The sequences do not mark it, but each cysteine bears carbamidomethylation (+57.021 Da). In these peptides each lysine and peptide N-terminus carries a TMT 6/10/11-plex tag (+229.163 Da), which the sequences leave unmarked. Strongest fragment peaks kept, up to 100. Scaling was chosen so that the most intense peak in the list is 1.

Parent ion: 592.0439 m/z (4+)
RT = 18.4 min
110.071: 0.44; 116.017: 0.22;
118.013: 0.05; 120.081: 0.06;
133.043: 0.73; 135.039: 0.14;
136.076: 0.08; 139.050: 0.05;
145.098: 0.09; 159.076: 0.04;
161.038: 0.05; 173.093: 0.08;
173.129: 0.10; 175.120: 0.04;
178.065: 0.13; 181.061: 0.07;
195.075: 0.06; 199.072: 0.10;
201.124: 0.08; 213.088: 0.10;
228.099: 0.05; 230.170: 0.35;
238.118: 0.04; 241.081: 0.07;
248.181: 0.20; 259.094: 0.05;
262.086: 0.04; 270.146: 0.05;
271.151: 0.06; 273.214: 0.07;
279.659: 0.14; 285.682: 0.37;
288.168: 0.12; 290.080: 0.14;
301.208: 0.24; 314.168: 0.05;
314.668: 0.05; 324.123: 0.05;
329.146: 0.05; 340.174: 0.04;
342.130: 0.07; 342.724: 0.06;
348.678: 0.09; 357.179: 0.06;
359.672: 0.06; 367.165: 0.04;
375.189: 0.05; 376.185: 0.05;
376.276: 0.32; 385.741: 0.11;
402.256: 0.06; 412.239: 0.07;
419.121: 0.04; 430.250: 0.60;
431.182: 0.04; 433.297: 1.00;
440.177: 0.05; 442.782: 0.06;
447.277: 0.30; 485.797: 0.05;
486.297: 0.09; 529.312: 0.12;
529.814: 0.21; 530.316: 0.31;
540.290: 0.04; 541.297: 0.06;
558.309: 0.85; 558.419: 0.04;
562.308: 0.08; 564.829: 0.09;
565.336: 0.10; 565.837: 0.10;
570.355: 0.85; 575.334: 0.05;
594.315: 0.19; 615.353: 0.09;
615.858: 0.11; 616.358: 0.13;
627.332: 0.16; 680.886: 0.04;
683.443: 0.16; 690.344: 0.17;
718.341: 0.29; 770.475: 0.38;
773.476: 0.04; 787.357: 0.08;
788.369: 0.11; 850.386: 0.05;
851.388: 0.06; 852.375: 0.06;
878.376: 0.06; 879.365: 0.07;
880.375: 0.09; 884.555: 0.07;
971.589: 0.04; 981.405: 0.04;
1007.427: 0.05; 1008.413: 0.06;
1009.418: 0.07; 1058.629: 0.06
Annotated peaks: 110.071 (imm H) | 133.043 (imm C(cam)) | 145.098 (internal-TA-CO) | 159.076 (internal-AS) | 173.093 (internal-TA) | 173.129 (internal-SI-CO) | 201.124 (internal-SI) | 230.170 (whole tag) | 241.081 (internal-EE-H2O) | 259.094 (internal-EE) | 262.086 (internal-CE-CO) | 273.214 (a1) | 285.682 (y3^2) | 290.080 (internal-CE) | 301.208 (b1) | 375.189 (internal-SSIS) | 376.276 (y1) | 385.741 (y5^2) | 402.256 (a2) | 412.239 (b2-H2O) | 419.121 (internal-CEE) | 430.250 (b2) | 433.297 (y2) | 485.797 (y7^2) | 529.312 (y8^2) | 530.316 (a3) | 540.290 (b3-H2O) | 558.309 (b3) | 564.829 (y9^2) | 565.336 (y9^2 13C) | 565.837 (y9^2 13C2) | 570.355 (y3) | 615.353 (y10^2) | 615.858 (y10^2 13C) | 616.358 (y10^2 13C2) | 683.443 (y4) | 690.344 (a4) | 718.341 (b4) | 770.475 (y5) | 878.376 (b5) | 1007.427 (b6)
Shortlist:
#1 AEQCCEETASSISLHGK (confidence 99%)
Modified residues: only the fixed ones
Elemental formula: C91[13C]8H163N25[15N]2O35S2
Calculated monoisotopic mass: 2364.1455 Da
Precursor mass error: +0.4 ppm
Share of listed intensity explained: 66%
Backbone bonds with an ion: 15 of 16
Protein match: Complement component C9 (C9, P02748)
Protein positions: 251-267
Observed mass: 2364.146 Da
Order taken from the database: S11-I12

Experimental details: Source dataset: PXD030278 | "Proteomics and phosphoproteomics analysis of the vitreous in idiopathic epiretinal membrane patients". Sample from Homo sapiens. The study characterizes the vitreous proteome and phosphoproteome of patients with idiopathic epiretinal membrane, compared with patients with idiopathic macular hole as controls, to find fibrosis-related biomarkers and therapeutic targets. Samples were TMT-labelled and pooled, with parallel reaction monitoring used for verification. Vitreous lysed with protease and phosphatase inhibitors, acetone-precipitated, trypsin-digested, TMT-labelled, high-pH RP fractionated into 9 fractions, IMAC phosphopeptide enrichment; nanoLC-MS/MS on Orbitrap Exploris 480 with FAIMS, DDA HCD. Sample details: material: vitreous humor. Protein cleavage by trypsin. Instrument: Orbitrap Exploris 480, HCD.